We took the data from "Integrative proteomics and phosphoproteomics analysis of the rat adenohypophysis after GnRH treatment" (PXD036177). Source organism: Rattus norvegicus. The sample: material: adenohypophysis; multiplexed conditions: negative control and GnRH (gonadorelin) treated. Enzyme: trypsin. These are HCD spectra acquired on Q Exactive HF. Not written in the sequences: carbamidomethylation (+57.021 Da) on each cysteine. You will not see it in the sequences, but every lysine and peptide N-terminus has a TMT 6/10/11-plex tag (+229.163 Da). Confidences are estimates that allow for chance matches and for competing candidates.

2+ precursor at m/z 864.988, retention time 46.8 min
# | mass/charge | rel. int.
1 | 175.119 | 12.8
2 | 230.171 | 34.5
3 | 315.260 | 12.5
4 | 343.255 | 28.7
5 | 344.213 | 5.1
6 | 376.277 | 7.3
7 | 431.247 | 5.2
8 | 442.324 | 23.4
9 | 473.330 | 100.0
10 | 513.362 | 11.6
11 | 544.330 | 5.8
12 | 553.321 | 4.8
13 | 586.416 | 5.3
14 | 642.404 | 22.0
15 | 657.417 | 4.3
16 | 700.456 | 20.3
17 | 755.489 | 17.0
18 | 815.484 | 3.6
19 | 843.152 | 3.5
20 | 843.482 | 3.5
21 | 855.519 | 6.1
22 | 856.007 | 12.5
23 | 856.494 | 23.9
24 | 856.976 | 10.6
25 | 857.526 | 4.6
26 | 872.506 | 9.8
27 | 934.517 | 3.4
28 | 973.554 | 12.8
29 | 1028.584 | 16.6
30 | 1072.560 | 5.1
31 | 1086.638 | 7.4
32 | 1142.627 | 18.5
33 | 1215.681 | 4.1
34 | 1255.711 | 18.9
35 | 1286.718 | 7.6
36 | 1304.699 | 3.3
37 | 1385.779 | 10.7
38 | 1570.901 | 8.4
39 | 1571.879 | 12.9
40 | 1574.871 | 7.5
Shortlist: {"NSLINYLEQIHR": 0.90}
Monoisotopic mass: 1727.9522 Da
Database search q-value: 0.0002
Organism: Rattus norvegicus
Residues whose order the peaks leave open: N5-Y6, L7-E8, I10-H11
Peak identities: y1 (175.119), y4 (553.321), y8 (1072.560), y11 (1385.779), b1 (344.213), b2 (431.247), b3 (544.330), b4 (657.417), b6 (934.517), b9 (1304.699), b9-H2O (1286.718), intact tag (230.171)